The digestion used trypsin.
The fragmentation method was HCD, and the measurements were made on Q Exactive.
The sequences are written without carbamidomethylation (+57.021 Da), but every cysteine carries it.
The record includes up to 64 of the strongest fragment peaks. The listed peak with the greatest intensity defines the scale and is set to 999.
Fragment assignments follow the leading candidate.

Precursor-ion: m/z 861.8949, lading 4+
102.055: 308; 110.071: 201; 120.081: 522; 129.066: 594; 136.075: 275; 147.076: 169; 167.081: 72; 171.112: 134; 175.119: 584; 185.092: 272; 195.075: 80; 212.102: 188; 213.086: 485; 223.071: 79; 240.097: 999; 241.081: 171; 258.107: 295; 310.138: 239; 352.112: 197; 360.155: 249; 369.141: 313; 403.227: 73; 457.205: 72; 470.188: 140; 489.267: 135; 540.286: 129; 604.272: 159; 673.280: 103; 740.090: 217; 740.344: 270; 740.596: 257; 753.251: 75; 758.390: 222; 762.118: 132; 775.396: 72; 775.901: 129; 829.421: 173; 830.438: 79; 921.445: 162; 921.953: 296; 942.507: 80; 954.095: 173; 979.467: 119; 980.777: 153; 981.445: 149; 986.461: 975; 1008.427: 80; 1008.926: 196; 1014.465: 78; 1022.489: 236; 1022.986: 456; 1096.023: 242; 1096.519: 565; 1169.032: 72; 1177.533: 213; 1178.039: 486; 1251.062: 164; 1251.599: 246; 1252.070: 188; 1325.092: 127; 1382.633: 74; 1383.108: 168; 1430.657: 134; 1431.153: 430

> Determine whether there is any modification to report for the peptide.
No, there is none to report.

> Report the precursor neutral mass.
That works out to 3443.550 Da: (m/z − 1.00728) × 4.

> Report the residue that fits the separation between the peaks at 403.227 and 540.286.
The gap comes to 137.059. The residue that fits is histidine (H), residue mass 137.059.

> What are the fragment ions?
{"a1": 102.055, "immonium H": 110.071, "immonium F": 120.081, "immonium Y": 136.075, "y1": 175.119, "int(PD-CO)": 185.092, "int(PD)": 213.086, "b2-H2O": 240.097, "b2-NH3": 241.081, "b2": 258.107, "int(PPD)": 310.138, "int(PDF)": 360.155, "b3-H2O": 369.141, "y3": 403.227, "int(PPDF)": 457.205, "b4-H2O": 470.188, "y4": 540.286, "int(PPDFF)": 604.272, "y6": 758.390, "y13 2+": 775.396, "y13 2+ isotope": 775.901, "y7": 829.421, "y15 2+": 921.445, "y15 2+ isotope": 921.953, "y8": 942.507, "y23 3+": 954.095, "y24 3+": 986.461, "y17 2+": 1022.489, "y17 2+ isotope": 1022.986, "y18 2+": 1096.023, "y18 2+ isotope": 1096.519, "y19-NH3 2+": 1169.032, "y19 2+": 1177.533, "y19 2+ isotope": 1178.039, "y20 2+": 1251.062, "y23 2+": 1430.657, "y23 2+ isotope": 1431.153}

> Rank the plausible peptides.
  EQETPPDFFYFSDYERHNAEIAAFHLDR, probability 0.99

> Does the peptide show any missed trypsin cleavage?
The chain stayed uncut after R16, which makes 1.